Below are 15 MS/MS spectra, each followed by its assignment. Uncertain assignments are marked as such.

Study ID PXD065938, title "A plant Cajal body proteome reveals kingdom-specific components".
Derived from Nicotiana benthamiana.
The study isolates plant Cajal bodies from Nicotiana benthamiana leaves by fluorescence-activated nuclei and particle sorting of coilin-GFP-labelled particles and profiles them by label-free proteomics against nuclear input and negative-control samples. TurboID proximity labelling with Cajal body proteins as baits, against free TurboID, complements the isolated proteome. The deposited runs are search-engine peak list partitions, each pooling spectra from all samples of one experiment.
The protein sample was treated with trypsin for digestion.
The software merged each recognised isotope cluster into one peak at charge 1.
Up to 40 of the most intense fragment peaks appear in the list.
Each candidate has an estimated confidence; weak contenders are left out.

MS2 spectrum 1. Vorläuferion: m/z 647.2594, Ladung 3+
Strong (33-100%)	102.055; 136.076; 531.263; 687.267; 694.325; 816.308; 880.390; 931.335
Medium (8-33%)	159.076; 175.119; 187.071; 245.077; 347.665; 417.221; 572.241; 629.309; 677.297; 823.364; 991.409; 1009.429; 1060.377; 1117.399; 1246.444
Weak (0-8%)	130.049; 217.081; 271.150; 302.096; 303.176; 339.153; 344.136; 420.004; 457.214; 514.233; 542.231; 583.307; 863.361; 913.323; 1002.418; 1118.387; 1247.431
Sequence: NRADDDEDEGEYNNQR (prob. 99%)
Monoisotopic mass: 1938.7576 Da
Stretches of unproven order: N1-R2, A3-D4
Interpreted peaks: 102.055: imm(E), 136.076: imm(Y), 159.076: internal AD-CO, 175.119: y1, 187.071: internal AD, 217.081: internal DE-CO, 245.077: internal DE, 271.150: b2, 302.096: internal ADD, 303.176: y2, 339.153: y5-NH3(2+), 344.136: b6(2+), 347.665: y5(2+), 417.221: y3, 457.214: b4, 514.233: y4-NH3, 531.263: y4, 572.241: b5, 677.297: y5-NH3, 687.267: b6, 694.325: y5, 816.308: b7, 823.364: y6, 863.361: y7-NH3, 880.390: y7, 913.323: b8-H2O, 931.335: b8, 1009.429: y8, 1060.377: b9, 1117.399: b10, 1246.444: b11

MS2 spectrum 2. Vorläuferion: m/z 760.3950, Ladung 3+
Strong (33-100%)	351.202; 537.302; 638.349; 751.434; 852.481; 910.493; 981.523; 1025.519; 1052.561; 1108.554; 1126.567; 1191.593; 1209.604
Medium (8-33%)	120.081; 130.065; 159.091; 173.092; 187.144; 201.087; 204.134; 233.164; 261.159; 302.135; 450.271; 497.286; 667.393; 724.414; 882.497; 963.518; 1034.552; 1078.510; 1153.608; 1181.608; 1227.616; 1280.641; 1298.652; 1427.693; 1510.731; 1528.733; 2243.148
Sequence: IFVHGLGWDTTAETLTSVFGK (prob. 99%)
Monoisotopic mass: 2278.1634 Da
Stretches of unproven order: I1-F2, V3-H4, G5-L6, G20-K21
Interpreted peaks: 120.081: imm(F), 159.091: imm(W), 173.092: internal TA, 201.087: internal AE, 204.134: y2, 233.164: a2, 261.159: b2, 302.135: internal TAE, 351.202: y3, 450.271: y4, 497.286: b4, 537.302: y5, 638.349: y6, 667.393: b6, 724.414: b7, 751.434: y7, 852.481: y8, 882.497: a8, 910.493: b8, 963.518: y9-H2O, 981.523: y9, 1025.519: b9, 1034.552: y10-H2O, 1052.561: y10, 1108.554: b10-H2O, 1126.567: b10, 1153.608: y11, 1209.604: b11-H2O, 1227.616: b11, 1280.641: b12-H2O, 1298.652: b12, 1427.693: b13, 1510.731: b14-H2O, 1528.733: b14

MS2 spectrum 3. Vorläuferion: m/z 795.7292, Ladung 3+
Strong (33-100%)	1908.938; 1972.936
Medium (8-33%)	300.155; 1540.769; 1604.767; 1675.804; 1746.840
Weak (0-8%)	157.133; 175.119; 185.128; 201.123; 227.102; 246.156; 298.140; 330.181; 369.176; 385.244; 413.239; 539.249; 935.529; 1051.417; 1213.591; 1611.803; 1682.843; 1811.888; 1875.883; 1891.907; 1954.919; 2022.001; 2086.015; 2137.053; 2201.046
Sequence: LADLPEAAPATQM(ox)AESIREEAR (prob. 90%)
Monoisotopic mass: 2384.1642 Da
Stretches of unproven order: L1-A2, P9-E20
Interpreted peaks: 157.133: a2, 175.119: y1, 185.128: b2, 201.123: internal SI, 227.102: internal PE, 246.156: y2, 298.140: internal PEA, 300.155: b3, 369.176: internal PEAA, 385.244: a4, 413.239: b4, 1540.769: y14-CH4SO, 1604.767: y14, 1611.803: y15-CH4SO, 1675.804: y15, 1682.843: y16-CH4SO, 1746.840: y16, 1811.888: y17-CH4SO, 1875.883: y17, 1908.938: y18-CH4SO, 1954.919: y18-H2O, 1972.936: y18, 2086.015: y19, 2137.053: y20-CH4SO, 2201.046: y20

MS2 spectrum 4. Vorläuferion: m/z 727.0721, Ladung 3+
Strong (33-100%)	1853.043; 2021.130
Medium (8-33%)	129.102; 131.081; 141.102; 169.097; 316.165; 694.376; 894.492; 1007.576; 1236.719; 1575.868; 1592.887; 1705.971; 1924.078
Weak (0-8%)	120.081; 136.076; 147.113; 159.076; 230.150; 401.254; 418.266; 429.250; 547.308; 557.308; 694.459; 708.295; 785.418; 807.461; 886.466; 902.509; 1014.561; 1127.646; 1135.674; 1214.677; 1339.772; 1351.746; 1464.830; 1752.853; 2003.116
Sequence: SAPAFIQLDTKLSIFETGIK (prob. 99%)
Monoisotopic mass: 2178.1936 Da
Stretches of unproven order: S1-A2, T17-I19
Interpreted peaks: 120.081: imm(F), 129.102: y1-H2O, 131.081: a2, 141.102: internal AP-CO, 147.113: y1, 159.076: b2, 169.097: internal AP, 230.150: internal TK, 316.165: internal PAF, 418.266: y4, 429.250: internal PAFI, 547.308: y5, 557.308: internal PAFIQ, 694.376: y6, 807.461: y7, 894.492: y8, 1007.576: y9, 1135.674: y10, 1236.719: y11, 1351.746: y12, 1464.830: y13, 1575.868: y14-NH3, 1592.887: y14, 1705.971: y15, 1853.043: y16, 1924.078: y17, 2003.116: y18-H2O, 2021.130: y18

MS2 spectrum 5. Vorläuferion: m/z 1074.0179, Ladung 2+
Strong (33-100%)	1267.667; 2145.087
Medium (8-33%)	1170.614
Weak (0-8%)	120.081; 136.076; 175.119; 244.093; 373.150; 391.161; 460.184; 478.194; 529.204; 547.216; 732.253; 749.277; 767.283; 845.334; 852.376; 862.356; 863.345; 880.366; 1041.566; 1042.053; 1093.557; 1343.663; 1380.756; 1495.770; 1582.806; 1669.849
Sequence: ENFSSSDLPPPPVFTLEDR (prob. 99%)
Monoisotopic mass: 2146.0219 Da
Stretches of unproven order: E1-N2, P10-D18
Interpreted peaks: 120.081: imm(F), 175.119: y1, 244.093: b2, 373.150: b3-H2O, 391.161: b3, 460.184: b4-H2O, 478.194: b4, 547.216: b5-H2O, 749.277: b7-H2O, 767.283: b7, 852.376: a8, 862.356: b8-H2O, 863.345: b8-NH3, 880.366: b8, 1170.614: y10, 1267.667: y11, 1380.756: y12, 1495.770: y13, 1582.806: y14, 1669.849: y15

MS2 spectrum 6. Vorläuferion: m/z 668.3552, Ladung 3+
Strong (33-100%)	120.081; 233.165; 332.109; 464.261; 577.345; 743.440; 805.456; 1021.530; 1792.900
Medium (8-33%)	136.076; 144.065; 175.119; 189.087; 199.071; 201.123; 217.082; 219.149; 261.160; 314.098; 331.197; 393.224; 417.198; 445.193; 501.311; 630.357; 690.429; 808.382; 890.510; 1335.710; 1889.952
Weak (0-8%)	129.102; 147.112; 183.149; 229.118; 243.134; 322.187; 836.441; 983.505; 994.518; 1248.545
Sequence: IPPRPPGYAFVEFEEVR (prob. 60%); AYGKTTTLFDGMLSKIEK (prob. 5%)
The fragments do not clearly separate these candidates.
Interpreted peaks, assuming the first: 120.081: imm(F), 136.076: imm(Y), 175.119: y1, 183.149: a2, 808.382: y6, 1792.900: y15, 1889.952: y16

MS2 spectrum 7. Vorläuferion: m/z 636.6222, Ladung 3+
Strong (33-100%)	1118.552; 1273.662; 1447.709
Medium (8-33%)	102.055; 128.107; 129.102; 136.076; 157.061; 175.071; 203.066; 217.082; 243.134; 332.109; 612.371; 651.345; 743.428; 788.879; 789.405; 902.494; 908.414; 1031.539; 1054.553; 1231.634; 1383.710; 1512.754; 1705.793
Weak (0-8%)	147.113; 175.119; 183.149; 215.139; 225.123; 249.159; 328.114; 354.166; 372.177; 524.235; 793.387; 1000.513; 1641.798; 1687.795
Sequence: SDEESELPIDKDDIM(ox)R (prob. 99%)
Monoisotopic mass: 1906.8466 Da
Stretches of unproven order: S1-D2, S5-E6, P8-I9, K11-M15
Interpreted peaks: 102.055: imm(E), 175.071: a2, 175.119: y1, 203.066: b2, 215.139: internal EL-CO, 217.082: internal ES, 225.123: internal EL-H2O, 243.134: internal EL, 332.109: b3, 788.879: y13(2+), 793.387: y6, 908.414: y7, 1054.553: y9-CH4SO, 1118.552: y9, 1231.634: y10, 1383.710: y12-CH4SO, 1447.709: y12, 1512.754: y13-CH4SO, 1641.798: y14-CH4SO, 1687.795: y14-H2O, 1705.793: y14

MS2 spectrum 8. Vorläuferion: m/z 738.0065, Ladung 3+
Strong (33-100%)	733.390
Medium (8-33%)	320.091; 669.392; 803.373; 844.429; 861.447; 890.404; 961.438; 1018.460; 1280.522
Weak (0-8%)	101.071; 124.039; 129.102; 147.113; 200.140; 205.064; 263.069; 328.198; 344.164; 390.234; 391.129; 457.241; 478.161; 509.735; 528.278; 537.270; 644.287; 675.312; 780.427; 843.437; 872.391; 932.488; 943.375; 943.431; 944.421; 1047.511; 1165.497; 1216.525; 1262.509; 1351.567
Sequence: LPDNATYWGM(ox)LSPKEC(cam)GEK (prob. 60%)
Interpreted peaks: 129.102: y1-H2O, 147.113: y1, 943.431: b8-H2O, 944.421: b8-NH3, 961.438: b8, 1018.460: b9, 1047.511: y9, 1165.497: b10

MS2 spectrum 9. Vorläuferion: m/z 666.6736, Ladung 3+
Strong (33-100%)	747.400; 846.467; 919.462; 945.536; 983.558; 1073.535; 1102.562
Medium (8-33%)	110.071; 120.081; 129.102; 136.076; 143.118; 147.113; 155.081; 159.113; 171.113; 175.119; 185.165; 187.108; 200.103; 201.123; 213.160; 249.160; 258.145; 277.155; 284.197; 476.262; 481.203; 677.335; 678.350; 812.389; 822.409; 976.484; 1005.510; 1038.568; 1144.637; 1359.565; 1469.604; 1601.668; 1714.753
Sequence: QPSNASVGAIPGPGSTTPFGR (prob. 90%)
Monoisotopic mass: 1996.9967 Da
Stretches of unproven order: Q1-A9, G14-S15, P18-G20
Interpreted peaks: 120.081: imm(F), 175.119: y1, 258.145: internal ASV, 476.262: y4, 481.203: b5-NH3, 678.350: y6, 812.389: b9, 822.409: y8, 919.462: y9, 976.484: y10, 1073.535: y11

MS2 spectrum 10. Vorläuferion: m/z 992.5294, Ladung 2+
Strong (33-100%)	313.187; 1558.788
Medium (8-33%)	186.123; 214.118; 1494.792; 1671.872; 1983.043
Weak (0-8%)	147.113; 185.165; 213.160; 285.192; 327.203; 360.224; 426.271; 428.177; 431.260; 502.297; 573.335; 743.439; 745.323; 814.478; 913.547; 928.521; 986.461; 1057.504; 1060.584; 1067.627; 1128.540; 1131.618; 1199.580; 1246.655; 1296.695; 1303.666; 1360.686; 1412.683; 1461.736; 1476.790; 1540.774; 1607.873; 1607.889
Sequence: NVVLPTGGDAM(ox)VAGLAAANVK (prob. 99%)
Monoisotopic mass: 1983.0459 Da
Stretches of unproven order: N1-V2, G14-L15, N19-V20
Interpreted peaks: 147.113: y1, 185.165: internal VL-CO, 186.123: a2, 213.160: internal VL, 214.118: b2, 285.192: a3, 313.187: b3, 327.203: internal LAAA, 360.224: y3, 426.271: b4, 428.177: internal PTGGD, 431.260: y4, 502.297: y5, 573.335: y6, 743.439: y8, 814.478: y9, 913.547: y10, 1060.584: y11, 1067.627: y12-CH4SO, 1131.618: y12, 1246.655: y13, 1296.695: y15-CH4SO, 1303.666: y14, 1360.686: y15, 1461.736: y16, 1494.792: y17-CH4SO, 1540.774: y17-H2O, 1558.788: y17, 1607.873: y18-CH4SO, 1671.872: y18

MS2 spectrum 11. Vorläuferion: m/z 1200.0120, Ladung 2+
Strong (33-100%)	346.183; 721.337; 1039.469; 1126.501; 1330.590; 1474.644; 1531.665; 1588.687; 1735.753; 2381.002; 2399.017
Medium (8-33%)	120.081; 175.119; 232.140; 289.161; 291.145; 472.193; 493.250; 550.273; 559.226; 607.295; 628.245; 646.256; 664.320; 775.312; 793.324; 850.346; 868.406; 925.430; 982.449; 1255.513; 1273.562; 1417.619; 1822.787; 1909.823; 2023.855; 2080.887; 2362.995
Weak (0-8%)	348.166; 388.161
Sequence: GGGFGGGSSFGGGSGFSGGGFGGGGFGGGR (prob. 99%)
Monoisotopic mass: 2398.0111 Da
Stretches of unproven order: G1-F4
Interpreted peaks: 120.081: imm(F), 175.119: y1, 232.140: y2, 289.161: y3, 346.183: y4, 472.193: b7-H2O, 493.250: y5, 550.273: y6, 559.226: b8-H2O, 607.295: y7, 646.256: b9-H2O, 664.320: y8, 721.337: y9, 793.324: b10-H2O, 850.346: b11-H2O, 868.406: y10, 925.430: y11, 982.449: y12, 1039.469: y13, 1126.501: y14, 1255.513: b16-H2O, 1273.562: y15, 1330.590: y16, 1417.619: y17, 1474.644: y18, 1531.665: y19, 1588.687: y20, 1735.753: y21, 1822.787: y22, 1909.823: y23, 2023.855: y25, 2080.887: y26, 2399.017: precursor

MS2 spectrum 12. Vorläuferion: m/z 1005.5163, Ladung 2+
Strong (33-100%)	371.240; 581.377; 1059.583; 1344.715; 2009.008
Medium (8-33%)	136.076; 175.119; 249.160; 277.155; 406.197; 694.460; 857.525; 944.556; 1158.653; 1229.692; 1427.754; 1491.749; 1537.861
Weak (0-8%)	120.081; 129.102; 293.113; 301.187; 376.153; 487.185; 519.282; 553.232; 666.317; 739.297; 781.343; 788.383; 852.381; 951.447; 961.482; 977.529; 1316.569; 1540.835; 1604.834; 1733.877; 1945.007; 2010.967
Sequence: IYELM(ox)DAVDSYIPIPVR (prob. 99%)
Monoisotopic mass: 2009.0180 Da
Stretches of unproven order: I1-Y2, P13-I14, P15-V16
Interpreted peaks: 136.076: imm(Y), 175.119: y1, 249.160: a2, 277.155: b2, 293.113: internal YE, 371.240: y3, 376.153: internal LM(ox)D, 406.197: b3, 519.282: b4, 553.232: internal YELM(ox), 581.377: y5, 666.317: b5, 694.460: y6, 781.343: b6, 788.383: b7-CH4SO, 852.381: b7, 857.525: y7, 944.556: y8, 951.447: b8, 1059.583: y9, 1158.653: y10, 1229.692: y11, 1316.569: b11, 1344.715: y12, 1427.754: y13-CH4SO, 1491.749: y13, 1540.835: y14-CH4SO, 1604.834: y14, 1733.877: y15

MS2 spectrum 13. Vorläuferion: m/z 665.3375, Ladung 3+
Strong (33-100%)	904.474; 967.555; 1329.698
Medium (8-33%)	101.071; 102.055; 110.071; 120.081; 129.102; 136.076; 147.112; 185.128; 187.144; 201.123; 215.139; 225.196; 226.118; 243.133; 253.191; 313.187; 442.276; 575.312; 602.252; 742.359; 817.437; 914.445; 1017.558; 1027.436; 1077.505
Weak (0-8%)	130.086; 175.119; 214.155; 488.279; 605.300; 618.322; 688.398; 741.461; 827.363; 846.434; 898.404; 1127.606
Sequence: RGDDSAPQAEPESLVPVAR (prob. 90%)
Monoisotopic mass: 1992.9865 Da
Stretches of unproven order: R1-A6, P7-Q8, P11-E12, S13-V15, P16-A18
Interpreted peaks: 101.071: imm(Q), 102.055: imm(E), 175.119: y1, 442.276: y4, 575.312: y11-H2O(2+), 602.252: b6, 741.461: y7, 827.363: b8, 898.404: b9, 967.555: y9, 1027.436: b10

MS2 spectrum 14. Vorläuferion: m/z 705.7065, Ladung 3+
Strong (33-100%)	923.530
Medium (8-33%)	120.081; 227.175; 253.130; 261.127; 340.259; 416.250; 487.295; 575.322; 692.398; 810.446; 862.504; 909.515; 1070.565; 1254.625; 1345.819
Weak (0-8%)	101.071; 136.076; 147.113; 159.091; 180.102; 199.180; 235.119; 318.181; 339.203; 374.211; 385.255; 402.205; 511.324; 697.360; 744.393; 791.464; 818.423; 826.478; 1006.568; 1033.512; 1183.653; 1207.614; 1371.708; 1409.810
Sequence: LGFVEPTPIQSQGWPM(ox)ALK (prob. 90%)
Monoisotopic mass: 2114.0870 Da
Stretches of unproven order: L1-F3, V4-T7, P8-Q10, S11-Q12, G13-W14, P15-L18
Interpreted peaks: 101.071: imm(Q), 120.081: imm(F), 147.113: y1, 159.091: imm(W), 318.181: b3, 511.324: y5-CH4SO, 575.322: y5, 744.393: b7, 818.423: y7, 1033.512: y9, 1371.708: y12

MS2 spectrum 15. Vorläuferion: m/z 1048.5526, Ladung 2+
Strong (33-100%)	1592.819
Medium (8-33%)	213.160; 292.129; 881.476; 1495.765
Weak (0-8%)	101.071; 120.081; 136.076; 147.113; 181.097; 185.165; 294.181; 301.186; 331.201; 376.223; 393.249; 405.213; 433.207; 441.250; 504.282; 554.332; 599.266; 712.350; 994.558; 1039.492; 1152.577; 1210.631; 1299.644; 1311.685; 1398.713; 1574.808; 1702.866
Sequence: VLYQPPSTSEIPTEIFFK (prob. 99%)
Monoisotopic mass: 2095.0878 Da
Stretches of unproven order: V1-L2, S9-E10, P12-E14
Interpreted peaks: 101.071: imm(Q), 120.081: imm(F), 136.076: imm(Y), 147.113: y1, 185.165: a2, 213.160: b2, 292.129: internal YQ, 294.181: y2, 376.223: b3, 405.213: internal LYQ, 441.250: y3, 504.282: b4, 554.332: y4, 599.266: internal PPSTSE, 881.476: y7, 994.558: y8, 1210.631: y10, 1311.685: y11, 1398.713: y12, 1495.765: y13, 1574.808: y14-H2O, 1592.819: y14, 1702.866: y15-H2O